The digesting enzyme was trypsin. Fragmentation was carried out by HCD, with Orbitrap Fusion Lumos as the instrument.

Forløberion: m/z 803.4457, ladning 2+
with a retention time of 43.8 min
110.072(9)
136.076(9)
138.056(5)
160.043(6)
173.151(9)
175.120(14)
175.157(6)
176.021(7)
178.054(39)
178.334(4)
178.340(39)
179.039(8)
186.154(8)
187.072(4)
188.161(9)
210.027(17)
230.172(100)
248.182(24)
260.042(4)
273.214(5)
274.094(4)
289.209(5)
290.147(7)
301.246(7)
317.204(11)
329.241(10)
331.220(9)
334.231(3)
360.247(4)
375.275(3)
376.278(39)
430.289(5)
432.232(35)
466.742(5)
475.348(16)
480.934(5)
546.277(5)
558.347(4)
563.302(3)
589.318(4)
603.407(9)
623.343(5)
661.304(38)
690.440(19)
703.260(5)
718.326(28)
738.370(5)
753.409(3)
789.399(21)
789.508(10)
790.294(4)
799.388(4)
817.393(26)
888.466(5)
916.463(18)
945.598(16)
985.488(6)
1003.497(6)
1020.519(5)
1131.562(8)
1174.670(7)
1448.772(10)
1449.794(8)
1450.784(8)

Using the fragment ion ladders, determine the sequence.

Precursor m/z 803.4457, charge 2+, neutral mass 1604.877 Da.

y series (read from the C-terminus; start 19.018, water plus a proton):
y1 376.278: +357.260 = K(+229.16)
y2 475.348: +99.070 = V
y3 603.407: +128.059 = Q
y4 690.440: +87.033 = S
y5 789.508: +99.068 = V
y? 945.598: +156.090 = a gap, perhaps R, or G + V
y? 1174.670: +229.072 = a gap, perhaps D + N
Remaining mass between the last y ion and MH+: 431.21 = a gap, perhaps D + S, after taking off the terminal +229.16

The b series goes from the N-terminus, and its starting value is a proton (1.007):
b1 317.204: +316.197 = S with the terminal +229.16
b2 432.232: +115.028 = D
b? 546.277: +114.045 = a gap consistent with N, or G + G
b? 661.304: +115.027 = D
b? 718.326: +57.022 = G
b? 817.393: +99.067 = V
b? 916.463: +99.070 = V
b? 1003.497: +87.034 = S
b? 1131.562: +128.065 = Q
The last b ion falls 456.31 short of MH+ minus water, which corresponds to a gap, perhaps K(+229.16) + V

Reading, N- to C-terminus: [+229.1629]-SD(114.045 Da)DGVVSQVK[+229.1629] (unresolved stretches are given as masses).

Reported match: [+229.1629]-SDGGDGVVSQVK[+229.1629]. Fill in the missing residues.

- GG: calculated 114.043, observed 114.045
Its calculated mass is 1604.878 Da, and the precursor gives 1604.877.

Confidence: 99%
Fragment annotation:
376.28 y1
475.35 y2
603.41 y3
690.44 y4
789.51 y5
945.60 y7
1174.67 y10
317.20 b1
432.23 b2
546.28 b4
661.30 b5
718.33 b6
817.39 b7
916.46 b8
1003.50 b9
1131.56 b10
799.39 b7-H2O
985.49 b9-H2O
289.21 a1
789.40 a7
888.47 a8
230.17 intact tag